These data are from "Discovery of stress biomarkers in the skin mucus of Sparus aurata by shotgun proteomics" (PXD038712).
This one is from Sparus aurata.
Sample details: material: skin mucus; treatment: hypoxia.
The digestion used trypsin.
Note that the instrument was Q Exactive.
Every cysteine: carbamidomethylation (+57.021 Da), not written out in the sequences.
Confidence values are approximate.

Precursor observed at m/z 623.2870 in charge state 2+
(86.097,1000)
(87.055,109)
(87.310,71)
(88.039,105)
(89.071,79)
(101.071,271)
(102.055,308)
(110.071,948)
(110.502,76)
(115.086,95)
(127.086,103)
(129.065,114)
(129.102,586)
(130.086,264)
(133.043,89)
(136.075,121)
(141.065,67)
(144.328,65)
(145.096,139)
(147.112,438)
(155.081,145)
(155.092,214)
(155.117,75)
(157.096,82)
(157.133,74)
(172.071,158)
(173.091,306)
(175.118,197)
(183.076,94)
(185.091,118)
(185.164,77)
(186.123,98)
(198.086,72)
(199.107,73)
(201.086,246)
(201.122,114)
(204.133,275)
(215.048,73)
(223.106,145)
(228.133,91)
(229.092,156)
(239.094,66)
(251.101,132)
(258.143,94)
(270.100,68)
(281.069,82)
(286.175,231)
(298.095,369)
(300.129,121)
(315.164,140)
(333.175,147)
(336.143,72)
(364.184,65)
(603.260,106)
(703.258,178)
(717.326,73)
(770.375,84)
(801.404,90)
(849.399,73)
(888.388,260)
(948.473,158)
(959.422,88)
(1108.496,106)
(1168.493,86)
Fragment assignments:
147.112 → y1 +K
204.133 → y2 +G
333.175 → y3 +E
801.404 → y8
948.473 → y9 +F
1108.496 → y10 +C
298.095 → b2 +HC
703.258 → b6
129.102 → y1-H2O
130.086 → y1-NH3
186.123 → y2-H2O
315.164 → y3-H2O
270.100 → a2
86.097 → imm. L/I
87.055 → imm. N
102.055 → imm. E
110.071 → imm. H
133.043 → imm. C(cam)
Suggested sequence: HCFSNGPIEGK
Confidence: 99%
Modified residues: only the fixed ones
Formula: C53H80N16O17S
Precursor mass error: -1.1 ppm
Intensity explained: 50%
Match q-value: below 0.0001
Protein match: Cytosolic phospholipase A2 gamma-like (LOC115595921, A0A671V3E2)
Protein's organism: Sparus aurata
Precursor neutral mass: 1244.559 Da
Stretches of unproven order: S4-G6, P7-I8